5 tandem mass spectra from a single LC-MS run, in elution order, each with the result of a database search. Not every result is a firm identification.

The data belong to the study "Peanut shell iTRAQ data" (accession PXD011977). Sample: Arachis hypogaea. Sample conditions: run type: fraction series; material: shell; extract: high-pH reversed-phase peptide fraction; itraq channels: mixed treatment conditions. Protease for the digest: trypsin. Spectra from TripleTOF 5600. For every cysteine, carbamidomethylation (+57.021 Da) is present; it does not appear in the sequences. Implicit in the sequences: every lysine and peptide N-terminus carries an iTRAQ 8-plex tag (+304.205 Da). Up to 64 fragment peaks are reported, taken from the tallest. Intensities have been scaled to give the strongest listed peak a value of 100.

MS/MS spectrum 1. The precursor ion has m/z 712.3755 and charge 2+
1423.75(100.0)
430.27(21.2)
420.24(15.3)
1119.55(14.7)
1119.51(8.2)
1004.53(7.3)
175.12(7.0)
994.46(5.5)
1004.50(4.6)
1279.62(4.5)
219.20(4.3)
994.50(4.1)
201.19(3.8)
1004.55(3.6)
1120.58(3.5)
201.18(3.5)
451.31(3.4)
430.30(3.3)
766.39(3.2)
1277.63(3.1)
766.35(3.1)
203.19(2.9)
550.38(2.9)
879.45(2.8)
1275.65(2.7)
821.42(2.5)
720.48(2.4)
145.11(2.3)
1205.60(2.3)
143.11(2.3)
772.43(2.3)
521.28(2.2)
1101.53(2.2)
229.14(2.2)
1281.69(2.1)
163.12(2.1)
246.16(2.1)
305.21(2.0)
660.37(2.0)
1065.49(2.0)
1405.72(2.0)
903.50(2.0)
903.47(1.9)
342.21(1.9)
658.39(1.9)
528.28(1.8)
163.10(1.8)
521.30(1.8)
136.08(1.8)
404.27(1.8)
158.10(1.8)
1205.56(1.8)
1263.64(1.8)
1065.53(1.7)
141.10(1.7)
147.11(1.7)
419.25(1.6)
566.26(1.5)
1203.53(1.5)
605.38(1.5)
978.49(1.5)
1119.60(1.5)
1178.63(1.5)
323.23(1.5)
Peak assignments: [(158.10, "y1-NH3+"), (175.12, "y1+"), (246.16, "y2+"), (342.21, "y3-NH3+"), (420.24, "b1+"), (430.27, "y4+"), (521.28, "b2+"), (528.28, "y5-NH3+"), (658.39, "y6+"), (772.43, "y7+"), (879.45, "b5+"), (903.47, "y8+"), (1004.53, "y9+"), (1065.53, "b7+"), (1423.75, "precursor+")]
Top candidate: DTMNIN[Deamidated]ALAR
Match confidence: near certain

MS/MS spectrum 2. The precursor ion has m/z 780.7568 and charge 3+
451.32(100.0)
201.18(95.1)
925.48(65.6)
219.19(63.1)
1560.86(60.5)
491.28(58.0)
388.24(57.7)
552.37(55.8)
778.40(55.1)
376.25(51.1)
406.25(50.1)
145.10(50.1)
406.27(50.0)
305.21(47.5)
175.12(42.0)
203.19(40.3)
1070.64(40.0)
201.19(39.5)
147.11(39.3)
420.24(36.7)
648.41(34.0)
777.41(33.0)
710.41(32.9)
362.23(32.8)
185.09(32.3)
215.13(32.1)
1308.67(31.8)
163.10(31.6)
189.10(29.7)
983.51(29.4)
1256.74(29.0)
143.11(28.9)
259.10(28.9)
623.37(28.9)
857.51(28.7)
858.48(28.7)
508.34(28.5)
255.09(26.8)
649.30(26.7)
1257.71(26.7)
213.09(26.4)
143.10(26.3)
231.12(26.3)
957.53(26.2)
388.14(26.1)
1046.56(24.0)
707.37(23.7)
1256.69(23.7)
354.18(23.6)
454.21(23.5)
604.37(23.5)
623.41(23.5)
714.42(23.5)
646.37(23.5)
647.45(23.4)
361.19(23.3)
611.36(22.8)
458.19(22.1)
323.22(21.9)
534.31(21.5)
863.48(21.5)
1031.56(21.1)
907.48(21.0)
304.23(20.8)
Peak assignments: [(406.27, "b1+"), (451.32, "y1+"), (552.37, "y2+"), (623.41, "y3+"), (707.37, "b4+"), (778.40, "b5+"), (857.51, "y5+"), (925.48, "b6+"), (1031.56, "y7+"), (1308.67, "b10+")]
Top candidate: TPM[Oxidation]GAFVGNLSSFSATK at M+1
Match confidence: likely
Close rivals: TPM[Oxidation]GAFVGN[Deamidated]LSSFSATK, long shot

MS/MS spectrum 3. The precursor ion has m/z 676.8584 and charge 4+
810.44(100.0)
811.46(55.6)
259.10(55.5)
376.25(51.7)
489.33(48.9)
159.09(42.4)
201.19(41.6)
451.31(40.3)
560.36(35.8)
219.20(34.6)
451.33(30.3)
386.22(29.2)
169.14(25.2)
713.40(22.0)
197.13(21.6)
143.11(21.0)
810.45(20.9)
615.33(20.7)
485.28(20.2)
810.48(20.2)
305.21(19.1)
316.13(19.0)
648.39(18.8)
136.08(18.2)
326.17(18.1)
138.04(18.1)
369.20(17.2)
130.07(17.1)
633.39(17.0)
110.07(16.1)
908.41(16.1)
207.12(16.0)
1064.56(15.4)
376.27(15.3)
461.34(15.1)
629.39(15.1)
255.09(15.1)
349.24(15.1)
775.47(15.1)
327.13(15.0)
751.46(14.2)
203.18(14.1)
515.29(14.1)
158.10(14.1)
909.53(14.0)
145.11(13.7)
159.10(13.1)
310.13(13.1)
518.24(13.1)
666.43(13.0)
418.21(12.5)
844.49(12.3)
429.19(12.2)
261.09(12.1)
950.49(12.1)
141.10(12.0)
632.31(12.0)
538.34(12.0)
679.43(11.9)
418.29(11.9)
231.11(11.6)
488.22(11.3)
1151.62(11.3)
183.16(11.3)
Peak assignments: [(159.09, "imm W"), (326.17, "internal PVE"), (376.25, "b1+"), (386.22, "y4+"), (461.34, "a2+"), (485.28, "y5+"), (489.33, "b2+"), (560.36, "b3+"), (629.39, "b4-H2O+"), (713.40, "y7+"), (775.47, "b5+"), (810.45, "y8+"), (909.53, "y9+")]
Top candidate: AIASQQSGAFTWEIVPVEVPGGR at M+1
Match confidence: toss-up
Close rivals: AIASQQ[Deamidated]SGAFTWEIVPVEVPGGR, long shot

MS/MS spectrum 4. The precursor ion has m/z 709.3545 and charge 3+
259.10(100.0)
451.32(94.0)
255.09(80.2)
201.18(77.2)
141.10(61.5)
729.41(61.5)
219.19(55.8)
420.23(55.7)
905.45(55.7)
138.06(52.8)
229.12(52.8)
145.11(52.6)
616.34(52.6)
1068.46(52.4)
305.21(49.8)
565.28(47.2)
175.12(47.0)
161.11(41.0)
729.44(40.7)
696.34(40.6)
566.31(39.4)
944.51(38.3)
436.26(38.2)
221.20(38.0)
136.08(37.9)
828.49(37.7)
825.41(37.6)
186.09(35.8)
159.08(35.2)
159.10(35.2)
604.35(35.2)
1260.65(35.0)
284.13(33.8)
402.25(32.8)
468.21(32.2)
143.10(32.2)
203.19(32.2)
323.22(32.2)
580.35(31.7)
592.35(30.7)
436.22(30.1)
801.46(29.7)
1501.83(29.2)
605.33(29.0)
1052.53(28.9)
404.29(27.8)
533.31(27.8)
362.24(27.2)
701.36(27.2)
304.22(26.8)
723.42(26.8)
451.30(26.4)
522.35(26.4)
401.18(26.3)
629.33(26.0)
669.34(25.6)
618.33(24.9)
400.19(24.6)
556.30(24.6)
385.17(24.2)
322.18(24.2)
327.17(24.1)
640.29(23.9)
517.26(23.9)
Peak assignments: [(305.21, "tag ion"), (402.25, "y3+"), (436.26, "b1+"), (517.26, "y4+"), (616.34, "y5+"), (696.34, "b3+"), (729.41, "y6+"), (828.49, "y7+"), (1068.46, "b6+")]
Top candidate: MEMQEDIDVLVDLNR at M+2
Match confidence: very likely

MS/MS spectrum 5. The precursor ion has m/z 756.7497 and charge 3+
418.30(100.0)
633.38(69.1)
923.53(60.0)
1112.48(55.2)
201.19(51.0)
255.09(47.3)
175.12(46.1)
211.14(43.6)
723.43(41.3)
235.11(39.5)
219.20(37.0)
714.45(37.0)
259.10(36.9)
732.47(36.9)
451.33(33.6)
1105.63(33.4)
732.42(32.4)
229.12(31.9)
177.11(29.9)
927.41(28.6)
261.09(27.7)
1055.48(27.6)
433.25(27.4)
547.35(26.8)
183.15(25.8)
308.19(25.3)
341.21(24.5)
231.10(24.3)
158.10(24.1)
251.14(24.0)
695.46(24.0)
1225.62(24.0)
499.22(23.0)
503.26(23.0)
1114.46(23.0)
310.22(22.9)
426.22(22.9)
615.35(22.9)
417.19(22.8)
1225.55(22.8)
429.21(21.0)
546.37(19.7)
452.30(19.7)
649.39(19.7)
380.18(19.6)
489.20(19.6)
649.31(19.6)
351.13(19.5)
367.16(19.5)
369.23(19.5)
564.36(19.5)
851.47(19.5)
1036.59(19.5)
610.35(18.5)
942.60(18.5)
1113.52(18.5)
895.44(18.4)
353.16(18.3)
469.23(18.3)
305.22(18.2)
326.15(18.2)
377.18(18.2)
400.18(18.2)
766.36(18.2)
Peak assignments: [(175.12, "y1+"), (418.30, "b1+"), (633.38, "b3+"), (714.45, "b4-H2O+"), (927.41, "y7+"), (942.60, "b6+"), (1055.48, "y8+"), (1112.48, "y9+"), (1225.55, "y10+")]
Top candidate: IQSVPLVIGQFMEMVDR at M+2
Match confidence: near certain